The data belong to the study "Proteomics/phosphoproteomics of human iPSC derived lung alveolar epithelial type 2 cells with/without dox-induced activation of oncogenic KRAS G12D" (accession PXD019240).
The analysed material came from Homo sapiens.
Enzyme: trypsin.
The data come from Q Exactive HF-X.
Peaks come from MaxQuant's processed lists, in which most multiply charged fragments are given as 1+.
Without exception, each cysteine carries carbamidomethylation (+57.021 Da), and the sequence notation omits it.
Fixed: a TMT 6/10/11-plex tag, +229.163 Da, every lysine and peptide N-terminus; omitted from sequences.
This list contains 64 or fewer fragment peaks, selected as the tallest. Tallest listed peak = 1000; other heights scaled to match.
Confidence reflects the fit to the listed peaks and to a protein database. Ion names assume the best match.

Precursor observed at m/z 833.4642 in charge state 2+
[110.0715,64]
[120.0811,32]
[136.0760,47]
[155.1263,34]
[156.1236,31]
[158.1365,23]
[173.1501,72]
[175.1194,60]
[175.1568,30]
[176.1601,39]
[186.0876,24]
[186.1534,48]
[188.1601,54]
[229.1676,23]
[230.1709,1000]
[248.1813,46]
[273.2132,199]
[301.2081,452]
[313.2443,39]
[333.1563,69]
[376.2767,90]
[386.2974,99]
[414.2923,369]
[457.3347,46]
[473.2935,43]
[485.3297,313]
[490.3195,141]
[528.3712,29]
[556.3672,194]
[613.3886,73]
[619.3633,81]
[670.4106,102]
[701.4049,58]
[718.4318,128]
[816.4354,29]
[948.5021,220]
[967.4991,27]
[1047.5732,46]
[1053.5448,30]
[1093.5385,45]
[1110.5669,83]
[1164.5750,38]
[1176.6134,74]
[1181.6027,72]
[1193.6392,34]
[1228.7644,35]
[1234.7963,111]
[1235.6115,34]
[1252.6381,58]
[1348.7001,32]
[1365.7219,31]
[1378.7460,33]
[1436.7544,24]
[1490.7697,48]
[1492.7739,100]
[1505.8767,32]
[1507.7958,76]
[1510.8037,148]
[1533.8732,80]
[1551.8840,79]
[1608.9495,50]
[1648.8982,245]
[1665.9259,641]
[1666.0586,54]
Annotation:
| m/z | ion |
|---|---|
| 136.0760 | Y immonium |
| 186.0876 | int. AGG |
| 230.1709 | cleaved tag |
| 273.2132 | a1+ |
| 301.2081 | b1+ |
| 386.2974 | a2+ |
| 414.2923 | b2+ |
| 457.3347 | a3+ |
| 473.2935 | y2-NH3+ |
| 485.3297 | b3+ |
| 490.3195 | y2+ |
| 528.3712 | a4+ |
| 556.3672 | b4+ |
| 613.3886 | b5+ |
| 619.3633 | y3+ |
| 670.4106 | b6+ |
| 701.4049 | y4-NH3+ |
| 718.4318 | y4+ |
| 816.4354 | y5-NH3+ |
| 948.5021 | b8+ |
| 1047.5732 | b9+ |
| 1053.5448 | y7+ |
| 1093.5385 | y8-NH3+ |
| 1110.5669 | y8+ |
| 1164.5750 | y9-NH3+ |
| 1176.6134 | b10+ |
| 1181.6027 | y9+ |
| 1235.6115 | y10-NH3+ |
| 1252.6381 | y10+ |
| 1348.7001 | y11-NH3+ |
| 1365.7219 | y11+ |
| 1505.8767 | a11+ |
| 1533.8732 | b11+ |
| 1665.9259 | precursor+ |
Candidate peptides:
- ALAAGGYDVEKN [99%]
Formula: C68[13C]8H122N16[15N]2O23
Calculated monoisotopic mass: 1664.9139 Da
Mass error: -0.1 ppm
Bond coverage: 10 of 11
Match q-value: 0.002
Source protein: Histone H1.5 (H1-5, P16401)
Protein's organism: Homo sapiens
Observed mass: 1664.914 Da
Peptide ends: one end was not made by the enzyme
Residues whose order the peaks leave open: Y7-D8